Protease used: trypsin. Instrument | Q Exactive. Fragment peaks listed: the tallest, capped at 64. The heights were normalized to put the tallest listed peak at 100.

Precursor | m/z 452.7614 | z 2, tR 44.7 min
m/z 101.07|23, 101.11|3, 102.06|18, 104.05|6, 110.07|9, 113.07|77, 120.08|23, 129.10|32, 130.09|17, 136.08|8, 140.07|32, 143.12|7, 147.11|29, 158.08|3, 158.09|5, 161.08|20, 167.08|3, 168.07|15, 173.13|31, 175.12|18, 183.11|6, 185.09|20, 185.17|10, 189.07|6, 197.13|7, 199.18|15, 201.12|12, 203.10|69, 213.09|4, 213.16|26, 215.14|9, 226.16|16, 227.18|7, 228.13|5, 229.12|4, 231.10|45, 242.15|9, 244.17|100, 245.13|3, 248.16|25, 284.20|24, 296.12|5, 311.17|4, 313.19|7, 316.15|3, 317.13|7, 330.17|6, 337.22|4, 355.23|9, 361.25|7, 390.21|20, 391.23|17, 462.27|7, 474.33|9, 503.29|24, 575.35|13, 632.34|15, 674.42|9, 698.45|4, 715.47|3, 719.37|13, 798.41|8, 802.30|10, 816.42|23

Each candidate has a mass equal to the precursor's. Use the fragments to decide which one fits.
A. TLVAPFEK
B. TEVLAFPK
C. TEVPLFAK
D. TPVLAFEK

B
How many b and y ions match? 2 for A, 8 for B, 5 for C and 1 for D.

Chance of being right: 99%
Assignments:
101.11 imm K
102.06 imm E
120.08 imm F
129.10 y1-H2O
130.09 y1-NH3
147.11 y1
203.10 a2
213.09 b2-H2O
226.16 y2-H2O
231.10 b2
244.17 y2
284.20 internal-VLA
330.17 b3
391.23 y3
462.27 y4
575.35 y5
674.42 y6
Apparently also in the isolation window: GGITVDPSELSQR (3+), giving y1 175.12, b3 228.13, y3 390.21, y4 503.29, y5 632.34, y6 719.37, y7 816.42